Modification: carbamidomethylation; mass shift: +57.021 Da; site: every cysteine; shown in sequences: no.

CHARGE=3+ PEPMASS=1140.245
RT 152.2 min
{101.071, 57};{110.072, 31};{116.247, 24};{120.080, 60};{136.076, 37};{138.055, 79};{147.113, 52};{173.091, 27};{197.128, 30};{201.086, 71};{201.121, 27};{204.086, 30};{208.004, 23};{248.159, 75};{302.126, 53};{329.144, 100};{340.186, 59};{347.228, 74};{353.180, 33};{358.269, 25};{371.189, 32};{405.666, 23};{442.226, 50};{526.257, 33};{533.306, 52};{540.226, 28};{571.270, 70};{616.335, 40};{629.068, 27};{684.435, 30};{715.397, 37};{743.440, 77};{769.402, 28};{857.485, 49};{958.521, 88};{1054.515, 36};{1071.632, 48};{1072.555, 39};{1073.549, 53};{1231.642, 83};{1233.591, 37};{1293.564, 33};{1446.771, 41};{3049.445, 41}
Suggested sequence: AEQLEPLEYLVSAAEAGAMTLCITNPLWVTK (confidence 0.90)
Modified residues: only the fixed ones | Chemical formula: C153H244N36O48S2 | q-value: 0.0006 | Organism: Mus musculus | Measured neutral mass: 3417.713 Da | Order not fixed by the main ion series: A1-E2, P6-L21, C22-T24, P26-L27
Identified fragments: immonium Q = 101.071 | immonium Y = 136.076 | y1 = 147.113 | a2 = 173.091 | b2 = 201.086 | int. VT = 201.121 | y2 = 248.159 | b3 = 329.144 | int. LEP = 340.186 | y3 = 347.228 | int. EQL-H2O = 353.180 | int. EQL = 371.189 | b4 = 442.226 | y4 = 533.306 | b5 = 571.270 | int. PLEYL = 616.335 | int. PLEYLV = 715.397 | y6 = 743.440 | y7 = 857.485 | y29^3 = 1073.549 | y10 = 1231.642

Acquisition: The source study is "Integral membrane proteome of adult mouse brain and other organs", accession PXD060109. The sample derives from Mus musculus. Sample conditions: genotype: wild type; material: spleen; extract: integral membrane fraction (carbonate-extracted); time: adult. Proteolytic enzyme: trypsin.